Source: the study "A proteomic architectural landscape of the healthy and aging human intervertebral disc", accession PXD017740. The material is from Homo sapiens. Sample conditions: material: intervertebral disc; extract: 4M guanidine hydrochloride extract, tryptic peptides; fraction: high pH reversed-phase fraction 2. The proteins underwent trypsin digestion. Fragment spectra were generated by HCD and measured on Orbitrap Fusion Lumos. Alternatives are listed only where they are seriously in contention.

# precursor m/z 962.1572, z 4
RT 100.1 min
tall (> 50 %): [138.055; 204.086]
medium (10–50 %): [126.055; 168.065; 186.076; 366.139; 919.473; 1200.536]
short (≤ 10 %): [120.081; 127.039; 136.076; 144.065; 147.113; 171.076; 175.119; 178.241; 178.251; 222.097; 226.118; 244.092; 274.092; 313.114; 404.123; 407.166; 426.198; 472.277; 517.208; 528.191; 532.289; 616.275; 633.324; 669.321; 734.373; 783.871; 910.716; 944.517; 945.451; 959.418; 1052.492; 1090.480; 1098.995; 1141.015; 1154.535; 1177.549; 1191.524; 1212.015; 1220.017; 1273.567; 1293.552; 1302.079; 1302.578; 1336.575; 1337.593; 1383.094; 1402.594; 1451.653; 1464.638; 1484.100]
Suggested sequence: DQC[+57.0215]IVDDITYNVN[+1647.6132]DTFHK as its M+1 isotope - 90%
Molecular formula: C158H246N30O78S | Theoretical neutral mass: 3843.5926 Da | Explained intensity: 68% | Bond coverage: 7 of 17 | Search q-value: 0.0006 | From protein: Fibronectin (FN1, P02751) | Protein positions: 516-533 | Measured neutral mass: 3844.600 Da (M+1 peak)
Fragment ions: 147.113 is y1, 532.289 is y4, 244.092 is b2, 404.123 is b3, 517.208 is b4, 616.275 is b5, 959.418 is b8, 138.055 is HexNAc fragment, 144.065 is HexNAc fragment, 168.065 is HexNAc-2H2O, 186.076 is HexNAc-H2O, 204.086 is HexNAc, 366.139 is HexHexNAc, 528.191 is Hex2HexNAc, 1098.995 is Y0++, 1200.536 is Y1++, 1273.567 is Y1+Fuc++, 1302.079 is Y2++, 1383.094 is Y3++, 120.081 is Imm-F, 136.076 is Imm-Y, 1302.578 is Y2++ iso1